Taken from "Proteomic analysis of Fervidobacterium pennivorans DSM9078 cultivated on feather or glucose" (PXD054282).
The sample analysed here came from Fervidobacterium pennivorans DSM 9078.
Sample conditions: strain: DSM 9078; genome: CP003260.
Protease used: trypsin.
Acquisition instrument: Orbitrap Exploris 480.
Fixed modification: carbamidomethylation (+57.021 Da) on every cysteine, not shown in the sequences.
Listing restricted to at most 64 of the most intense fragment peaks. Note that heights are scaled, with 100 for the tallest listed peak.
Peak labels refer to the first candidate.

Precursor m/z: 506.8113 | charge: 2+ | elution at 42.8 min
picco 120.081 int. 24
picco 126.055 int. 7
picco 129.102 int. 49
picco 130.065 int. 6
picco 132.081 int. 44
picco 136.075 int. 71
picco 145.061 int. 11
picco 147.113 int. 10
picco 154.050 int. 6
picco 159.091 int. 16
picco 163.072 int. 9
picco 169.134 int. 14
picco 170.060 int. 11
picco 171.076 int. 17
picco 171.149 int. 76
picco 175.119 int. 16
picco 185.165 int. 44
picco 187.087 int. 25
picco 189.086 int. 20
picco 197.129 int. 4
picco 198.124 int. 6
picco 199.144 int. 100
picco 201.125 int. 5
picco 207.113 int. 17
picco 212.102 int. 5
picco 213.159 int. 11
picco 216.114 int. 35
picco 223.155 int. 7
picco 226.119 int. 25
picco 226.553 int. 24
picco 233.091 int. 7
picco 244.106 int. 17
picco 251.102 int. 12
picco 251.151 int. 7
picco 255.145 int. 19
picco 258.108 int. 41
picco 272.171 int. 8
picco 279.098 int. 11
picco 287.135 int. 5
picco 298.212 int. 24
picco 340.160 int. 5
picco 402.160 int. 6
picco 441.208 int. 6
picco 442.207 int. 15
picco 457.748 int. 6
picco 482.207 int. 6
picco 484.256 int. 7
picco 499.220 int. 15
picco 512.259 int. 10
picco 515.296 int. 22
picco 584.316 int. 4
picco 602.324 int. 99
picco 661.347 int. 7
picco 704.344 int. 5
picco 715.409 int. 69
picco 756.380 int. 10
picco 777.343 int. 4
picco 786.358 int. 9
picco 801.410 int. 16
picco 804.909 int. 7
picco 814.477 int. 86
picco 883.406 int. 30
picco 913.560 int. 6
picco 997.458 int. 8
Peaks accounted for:
- y1, 175.119
- y2, 272.171
- y5, 515.296
- y6, 602.324
- y7, 715.409
- y8, 814.477
- b2, 199.144
- b3, 298.212
- y2-NH3, 255.145
- y6-H2O, 584.316
- a2, 171.149
ID: VVVISGSVPR (confidence 0.99)
Protein match: Fructose-1-phosphate kinase/fructose-6-phosphate kinase (Ferpe_1080, H9UCE2)
Residues: 137-146
Protein's organism: Fervidobacterium pennivorans